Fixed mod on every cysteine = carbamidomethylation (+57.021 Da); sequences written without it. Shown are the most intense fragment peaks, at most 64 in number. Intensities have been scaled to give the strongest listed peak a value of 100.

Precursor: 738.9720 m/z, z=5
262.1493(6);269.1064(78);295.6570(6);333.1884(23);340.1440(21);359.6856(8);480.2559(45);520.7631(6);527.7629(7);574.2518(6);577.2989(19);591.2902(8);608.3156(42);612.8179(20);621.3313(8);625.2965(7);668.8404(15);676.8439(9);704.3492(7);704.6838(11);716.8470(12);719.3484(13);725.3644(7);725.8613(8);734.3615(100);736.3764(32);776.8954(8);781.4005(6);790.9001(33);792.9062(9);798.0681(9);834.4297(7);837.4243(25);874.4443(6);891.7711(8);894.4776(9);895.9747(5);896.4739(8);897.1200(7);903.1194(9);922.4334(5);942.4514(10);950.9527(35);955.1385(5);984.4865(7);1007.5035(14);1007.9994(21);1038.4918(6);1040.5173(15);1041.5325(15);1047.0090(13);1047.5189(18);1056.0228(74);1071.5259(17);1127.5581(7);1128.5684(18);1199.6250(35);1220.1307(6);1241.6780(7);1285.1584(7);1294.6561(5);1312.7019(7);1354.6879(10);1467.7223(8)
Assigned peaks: 734.36 b14(2+), 269.11 b2, 1056.02 y18(2+), 480.26 y4, 608.32 y5, 950.95 y16(2+), 790.90 b15(2+), 736.38 y6, 837.42 y7, 333.19 y3, 340.14 b3, 1008.00 y17(2+) 13C, 612.82 b12(2+), 577.30 b11(2+), 1047.52 y18-NH3(2+), 1071.53 y9, 1007.50 y17(2+), 1047.01 y18-H2O(2+), 719.35 y6-NH3, 704.68 y18(3+) 13C, 942.45 y16-NH3(2+), 903.12 b25(3+), 676.84 b13(2+), 798.07 b22(3+), 591.29 y5-NH3, 725.86 b14-NH3(2+), 359.69 y6-H2O(2+), 1467.72 b14, 896.47 b17(2+) 13C, 527.76 b10(2+), 984.49 y8, 704.35 y18(3+), 725.36 b14-H2O(2+), 262.15 y2, 574.25 b5, 295.66 y5-H2O(2+), 922.43 y15(2+), 895.97 b17(2+)
Proposed peptide: MHASFIRPGGVAQDLPLGLCRDIDSFTQQFASR
Chance of being right: 0.99
Modified residues: only the fixed ones
Theoretical neutral mass: 3689.8195 Da

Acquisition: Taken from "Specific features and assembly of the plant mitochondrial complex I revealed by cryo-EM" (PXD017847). This sample is of Brassica oleracea var. botrytis origin. Which instrument? Q Exactive.